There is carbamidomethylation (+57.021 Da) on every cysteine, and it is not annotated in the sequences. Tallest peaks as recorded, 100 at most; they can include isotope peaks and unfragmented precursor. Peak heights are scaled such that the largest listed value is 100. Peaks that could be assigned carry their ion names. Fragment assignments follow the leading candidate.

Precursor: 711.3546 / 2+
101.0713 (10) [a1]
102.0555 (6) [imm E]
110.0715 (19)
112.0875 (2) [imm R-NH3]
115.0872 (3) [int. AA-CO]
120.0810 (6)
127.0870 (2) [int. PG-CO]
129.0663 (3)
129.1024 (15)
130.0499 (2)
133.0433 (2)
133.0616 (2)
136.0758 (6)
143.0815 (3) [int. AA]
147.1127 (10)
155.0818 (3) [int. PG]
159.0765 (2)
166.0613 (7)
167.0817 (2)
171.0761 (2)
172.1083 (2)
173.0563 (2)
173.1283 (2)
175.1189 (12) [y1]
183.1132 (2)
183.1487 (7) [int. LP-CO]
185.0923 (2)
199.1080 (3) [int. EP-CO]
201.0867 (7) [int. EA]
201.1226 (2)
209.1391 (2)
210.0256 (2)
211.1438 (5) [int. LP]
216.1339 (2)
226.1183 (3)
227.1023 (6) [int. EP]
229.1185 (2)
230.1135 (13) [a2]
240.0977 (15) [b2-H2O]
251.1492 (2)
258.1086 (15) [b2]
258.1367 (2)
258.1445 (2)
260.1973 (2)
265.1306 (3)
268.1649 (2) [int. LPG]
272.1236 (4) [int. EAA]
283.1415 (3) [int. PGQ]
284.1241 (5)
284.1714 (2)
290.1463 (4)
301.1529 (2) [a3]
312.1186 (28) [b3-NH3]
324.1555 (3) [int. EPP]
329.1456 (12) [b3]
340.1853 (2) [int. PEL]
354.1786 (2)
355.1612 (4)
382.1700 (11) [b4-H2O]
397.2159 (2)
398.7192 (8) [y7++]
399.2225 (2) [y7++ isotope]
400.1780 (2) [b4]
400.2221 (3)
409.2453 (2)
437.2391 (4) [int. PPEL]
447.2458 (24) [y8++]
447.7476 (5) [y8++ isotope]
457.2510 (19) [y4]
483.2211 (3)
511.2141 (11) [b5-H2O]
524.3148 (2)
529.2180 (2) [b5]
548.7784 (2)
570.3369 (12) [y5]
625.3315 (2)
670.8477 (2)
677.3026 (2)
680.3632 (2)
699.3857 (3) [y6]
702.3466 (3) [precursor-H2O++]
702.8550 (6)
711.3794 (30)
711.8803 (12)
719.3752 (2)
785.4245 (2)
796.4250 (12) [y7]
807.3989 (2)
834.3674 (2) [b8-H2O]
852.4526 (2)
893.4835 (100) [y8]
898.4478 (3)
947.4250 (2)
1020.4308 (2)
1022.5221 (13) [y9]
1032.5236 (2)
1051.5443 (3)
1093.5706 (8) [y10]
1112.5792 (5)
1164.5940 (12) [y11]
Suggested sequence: QEAAEPPELPGQR
Confidence in the match: confident, 99%
Modified residues: none | Share of listed intensity explained: 66% | Precursor neutral mass: 1420.695 Da | Residues whose order the peaks leave open: Q1-E2, P10-Q12

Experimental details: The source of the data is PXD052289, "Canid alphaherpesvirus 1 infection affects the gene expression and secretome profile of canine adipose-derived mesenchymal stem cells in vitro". Organism: Canis lupus familiaris. Recorded for this sample: material: secretome (conditioned medium) of adipose-derived mesenchymal stem cells; medium: DMEM low glucose. Protease used: trypsin. The instrument used was Q Exactive Plus.